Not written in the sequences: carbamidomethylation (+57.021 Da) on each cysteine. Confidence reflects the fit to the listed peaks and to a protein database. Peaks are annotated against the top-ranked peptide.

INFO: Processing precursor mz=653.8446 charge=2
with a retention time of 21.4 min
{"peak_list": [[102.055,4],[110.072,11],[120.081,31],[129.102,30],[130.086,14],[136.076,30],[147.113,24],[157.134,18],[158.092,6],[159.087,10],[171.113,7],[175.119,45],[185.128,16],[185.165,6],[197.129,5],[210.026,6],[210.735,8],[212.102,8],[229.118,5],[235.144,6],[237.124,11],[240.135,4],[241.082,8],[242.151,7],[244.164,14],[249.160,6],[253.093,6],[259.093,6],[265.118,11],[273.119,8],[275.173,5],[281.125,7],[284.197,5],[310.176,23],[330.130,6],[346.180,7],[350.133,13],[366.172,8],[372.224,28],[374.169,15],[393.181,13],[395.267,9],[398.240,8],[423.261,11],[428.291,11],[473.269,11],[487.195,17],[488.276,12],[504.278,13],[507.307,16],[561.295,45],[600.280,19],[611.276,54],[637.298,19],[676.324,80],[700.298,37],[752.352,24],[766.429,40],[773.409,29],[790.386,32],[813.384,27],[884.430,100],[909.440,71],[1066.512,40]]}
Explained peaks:
110.072 H immonium
120.081 F immonium
129.102 y1-H2O
130.086 y1-NH3
136.076 Y immonium
147.113 y1
157.134 a2
185.128 b2
284.197 b3
310.176 y2
350.133 int. SFD
398.240 b4
423.261 y3
487.195 int. HSFD
884.430 b8
909.440 y7
Proposed peptides:
1. AIVNHSFDLYK, 0.99
Molecular formula: C61H91N15O17
Mass error: +2.2 ppm
Bond coverage: 6 of 10
Precursor neutral mass: 1305.675 Da
Order not shown by the fragments: A1-I2, H5-D8

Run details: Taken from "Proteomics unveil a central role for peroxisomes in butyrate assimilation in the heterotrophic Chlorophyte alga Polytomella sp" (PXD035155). Derived from Polytomella sp. SAG 198.80. The digestion used trypsin. These spectra were measured on Q Exactive HF.